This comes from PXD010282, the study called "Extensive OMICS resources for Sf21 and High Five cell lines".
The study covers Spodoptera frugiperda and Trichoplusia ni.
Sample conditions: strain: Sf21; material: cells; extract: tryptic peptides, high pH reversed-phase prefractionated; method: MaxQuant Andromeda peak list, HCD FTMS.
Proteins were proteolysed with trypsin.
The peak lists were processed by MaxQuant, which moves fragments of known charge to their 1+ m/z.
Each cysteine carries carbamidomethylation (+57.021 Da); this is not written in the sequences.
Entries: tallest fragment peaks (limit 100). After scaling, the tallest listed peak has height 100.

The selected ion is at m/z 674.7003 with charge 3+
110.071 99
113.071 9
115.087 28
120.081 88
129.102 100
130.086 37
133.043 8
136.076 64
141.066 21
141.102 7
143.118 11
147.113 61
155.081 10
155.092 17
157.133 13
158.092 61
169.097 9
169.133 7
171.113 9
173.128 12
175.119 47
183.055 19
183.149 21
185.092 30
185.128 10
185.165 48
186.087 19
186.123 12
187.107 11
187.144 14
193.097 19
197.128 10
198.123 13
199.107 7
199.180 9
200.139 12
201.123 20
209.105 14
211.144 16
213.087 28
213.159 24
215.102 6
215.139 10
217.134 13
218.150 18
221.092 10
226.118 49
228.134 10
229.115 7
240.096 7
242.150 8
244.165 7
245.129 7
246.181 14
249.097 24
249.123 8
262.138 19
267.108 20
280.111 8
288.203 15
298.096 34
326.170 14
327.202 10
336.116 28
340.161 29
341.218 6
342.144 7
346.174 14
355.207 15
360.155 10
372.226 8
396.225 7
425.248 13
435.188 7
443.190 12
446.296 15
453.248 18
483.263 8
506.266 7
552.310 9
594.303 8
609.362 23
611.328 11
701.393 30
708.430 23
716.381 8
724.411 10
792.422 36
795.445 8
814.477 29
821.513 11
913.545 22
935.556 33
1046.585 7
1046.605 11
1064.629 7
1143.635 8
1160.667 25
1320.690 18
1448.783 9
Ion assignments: 147.113 -> y(1), 218.150 -> y(2), 355.207 -> y(3), 483.263 -> y(4), 611.328 -> y(5), 724.411 -> y(6), 795.445 -> y(7), 1320.690 -> y(12), 1448.783 -> y(13), 213.087 -> b(2), 360.155 -> b(3), 129.102 -> y(1)-18, 130.086 -> y(1)-17, 200.139 -> y(2)-18, 201.123 -> y(2)-17, 594.303 -> y(5)-17, 716.381 -> y(13)-17(2+), 342.144 -> b(3)-18, 443.190 -> b(4)-18, 185.092 -> a(2), 326.170 -> internal PLD, 346.174 -> internal PFT, 110.071 -> imm. H, 120.081 -> imm. F
Match: DPFTIKPLDEAAIQQHAK
Assignment confidence: fairly high
Alternative assignments: none found
Calculated monoisotopic mass: 2021.0582 Da; Error: +10.3 ppm; Matched intensity: 33%; Bonds covered: 11 of 17; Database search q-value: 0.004; Measured neutral mass: 2021.079 Da; Peptide ends: one end was not made by the enzyme